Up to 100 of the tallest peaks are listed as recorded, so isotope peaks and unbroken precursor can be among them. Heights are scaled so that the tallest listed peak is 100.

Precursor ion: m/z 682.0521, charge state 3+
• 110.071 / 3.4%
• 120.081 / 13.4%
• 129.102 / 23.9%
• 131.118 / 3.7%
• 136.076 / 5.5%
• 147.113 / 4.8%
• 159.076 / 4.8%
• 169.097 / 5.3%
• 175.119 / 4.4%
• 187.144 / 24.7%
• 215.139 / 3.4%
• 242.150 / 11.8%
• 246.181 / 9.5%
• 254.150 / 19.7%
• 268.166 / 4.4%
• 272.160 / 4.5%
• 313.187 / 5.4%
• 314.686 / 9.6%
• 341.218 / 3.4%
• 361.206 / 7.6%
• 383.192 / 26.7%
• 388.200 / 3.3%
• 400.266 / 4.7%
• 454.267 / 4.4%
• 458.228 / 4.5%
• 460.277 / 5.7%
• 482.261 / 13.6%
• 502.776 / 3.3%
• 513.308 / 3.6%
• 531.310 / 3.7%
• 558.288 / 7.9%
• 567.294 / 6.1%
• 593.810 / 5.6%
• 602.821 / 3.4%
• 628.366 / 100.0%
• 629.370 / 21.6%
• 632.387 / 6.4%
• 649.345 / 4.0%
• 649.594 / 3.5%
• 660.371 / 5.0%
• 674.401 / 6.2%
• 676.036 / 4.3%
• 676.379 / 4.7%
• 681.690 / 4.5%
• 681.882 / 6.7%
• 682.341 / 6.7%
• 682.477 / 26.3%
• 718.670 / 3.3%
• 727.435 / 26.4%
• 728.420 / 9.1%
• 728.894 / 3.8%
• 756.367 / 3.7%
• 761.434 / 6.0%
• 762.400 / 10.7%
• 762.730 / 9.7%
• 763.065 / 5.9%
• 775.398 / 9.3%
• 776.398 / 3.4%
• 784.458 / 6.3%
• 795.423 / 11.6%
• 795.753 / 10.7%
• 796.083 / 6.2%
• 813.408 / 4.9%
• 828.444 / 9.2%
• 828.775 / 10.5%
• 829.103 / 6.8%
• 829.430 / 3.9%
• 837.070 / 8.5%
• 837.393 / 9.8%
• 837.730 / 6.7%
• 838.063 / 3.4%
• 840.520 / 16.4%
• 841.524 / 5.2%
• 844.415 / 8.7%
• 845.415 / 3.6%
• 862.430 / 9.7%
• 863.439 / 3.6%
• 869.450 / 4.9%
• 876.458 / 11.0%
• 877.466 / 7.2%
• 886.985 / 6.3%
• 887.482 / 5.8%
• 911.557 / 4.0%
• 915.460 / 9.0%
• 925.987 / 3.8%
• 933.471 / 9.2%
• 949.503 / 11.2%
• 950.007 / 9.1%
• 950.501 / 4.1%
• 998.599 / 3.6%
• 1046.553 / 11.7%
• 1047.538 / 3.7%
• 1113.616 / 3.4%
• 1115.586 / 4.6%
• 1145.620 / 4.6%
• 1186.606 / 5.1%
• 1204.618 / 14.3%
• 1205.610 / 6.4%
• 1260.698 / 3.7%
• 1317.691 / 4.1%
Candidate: ASLPSKTVFDSALVPAVDVK
Estimated confidence: very high
Chemical formula: C93H154N22O29
Monoisotopic mass: 2043.1252 Da
Error: +4.5 ppm
Taxon: Akkermansia muciniphila
Order taken from the database: A1-S2, P4-V8
Fragment annotation:
120.081,F immonium
129.102,y1-H2O
147.113,y1
159.076,b2
169.097,int(PA)
246.181,y2
254.150,b3-H2O
268.166,int(VPA)
272.160,b3
313.187,int(PSK)
314.686,y6++
361.206,y3
383.192,int(PAVD)
460.277,y4
482.261,int(PAVDV)
513.308,y5-H2O
531.310,y5
558.288,b11-H2O++
567.294,b11++
593.810,b12-H2O++
602.821,b12++
628.366,y6
629.370,y6 13C
660.371,int(PSKTVF)
676.036,prec-H2O+++
727.435,y7
784.458,b8
840.520,y8
841.524,y8 13C
886.985,y17++
887.482,y17++ 13C
911.557,y9
949.503,b19++
950.007,b19++ 13C
950.501,b19++ 13C2
998.599,y10
1046.553,b10
1113.616,y11
1115.586,b11-H2O
1186.606,b12-H2O
1204.618,b12
1260.698,y12
1317.691,b13

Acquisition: Species: Akkermansia muciniphila ATCC BAA-835. Recorded for this sample: strain: MucT (ATCC BAA-835); material: cells; medium: basal medium; treatment: vehicle control; time: 21 h. Peptides were produced with trypsin as the protease. Note that the data were acquired on Orbitrap Exploris 480 with HCD fragmentation.